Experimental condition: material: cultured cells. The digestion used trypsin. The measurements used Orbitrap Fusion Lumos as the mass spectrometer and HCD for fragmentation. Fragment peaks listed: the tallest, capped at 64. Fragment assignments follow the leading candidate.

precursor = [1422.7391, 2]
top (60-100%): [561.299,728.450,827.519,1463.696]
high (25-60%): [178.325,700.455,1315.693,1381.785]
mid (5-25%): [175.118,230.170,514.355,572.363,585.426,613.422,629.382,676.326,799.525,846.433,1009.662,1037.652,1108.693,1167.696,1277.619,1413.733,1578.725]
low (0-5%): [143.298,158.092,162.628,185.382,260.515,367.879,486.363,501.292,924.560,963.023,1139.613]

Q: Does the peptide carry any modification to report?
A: Yes. Present: a TMT 6/10/11-plex tag on K3.

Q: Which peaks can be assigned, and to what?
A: 175.118 y1 | 561.299 y5 | 676.326 y6 | 846.433 y8 | 1463.696 y14 | 1578.725 y15 | 1315.693 y24++ | 572.363 b3 | 629.382 b4 | 728.450 b5 | 827.519 b6 | 1037.652 b8 | 1108.693 b9 | 1381.785 b12 | 158.092 y1-NH3 | 700.455 a5 | 799.525 a6 | 1009.662 a8 | 1413.733 p-H2O++ | 514.355 internal K(tmt)GV | 613.422 internal K(tmt)GVV | 230.170 tag ion

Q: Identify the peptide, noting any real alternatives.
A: VDK(tmt)GVVPLAGTDGETTTQGLDGLSER - 99%

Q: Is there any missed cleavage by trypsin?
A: 1 (after K3).

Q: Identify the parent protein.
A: Fructose-bisphosphate aldolase C (ALDOC, P09972), residues 109 to 134.